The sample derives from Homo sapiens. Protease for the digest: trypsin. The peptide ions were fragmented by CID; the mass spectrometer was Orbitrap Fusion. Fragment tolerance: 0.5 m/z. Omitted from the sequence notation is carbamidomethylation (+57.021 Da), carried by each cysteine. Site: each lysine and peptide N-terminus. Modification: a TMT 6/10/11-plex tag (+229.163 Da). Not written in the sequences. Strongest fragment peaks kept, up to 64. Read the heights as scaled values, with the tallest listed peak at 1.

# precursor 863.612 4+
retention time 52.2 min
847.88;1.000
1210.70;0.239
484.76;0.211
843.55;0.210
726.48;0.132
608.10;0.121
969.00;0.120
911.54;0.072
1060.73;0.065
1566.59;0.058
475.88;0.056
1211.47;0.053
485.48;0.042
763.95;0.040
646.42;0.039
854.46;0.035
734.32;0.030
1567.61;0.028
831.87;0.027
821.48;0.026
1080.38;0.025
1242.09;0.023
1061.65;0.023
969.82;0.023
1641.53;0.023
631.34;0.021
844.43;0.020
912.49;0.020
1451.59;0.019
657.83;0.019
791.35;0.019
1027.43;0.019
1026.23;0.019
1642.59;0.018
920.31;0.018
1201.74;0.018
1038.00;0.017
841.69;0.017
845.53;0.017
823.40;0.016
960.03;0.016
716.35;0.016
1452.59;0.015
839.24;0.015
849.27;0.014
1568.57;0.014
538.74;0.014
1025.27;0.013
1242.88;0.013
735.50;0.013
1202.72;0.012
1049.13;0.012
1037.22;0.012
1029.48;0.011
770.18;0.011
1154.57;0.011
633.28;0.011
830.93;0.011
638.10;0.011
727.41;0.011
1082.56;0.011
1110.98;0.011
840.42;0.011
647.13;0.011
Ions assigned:
ion	m/z
y6	734.32
y8++	484.76
y13++	763.95
y14	1641.53
y14++	821.48
b3	631.34
b6	1080.38
b10++	726.48
b11	1566.59
y7-NH3	854.46
y6 iso1	735.50
b11 iso1	1567.61
y14 iso1	1642.59
Peptide matches: {"CQLCECSGNIDPM(+15.99)DPDACDPHTGQCLR": "90%"}
Chemical formula: C132[13C]4H216N41[15N]O51S6
Measured neutral mass: 3450.419 Da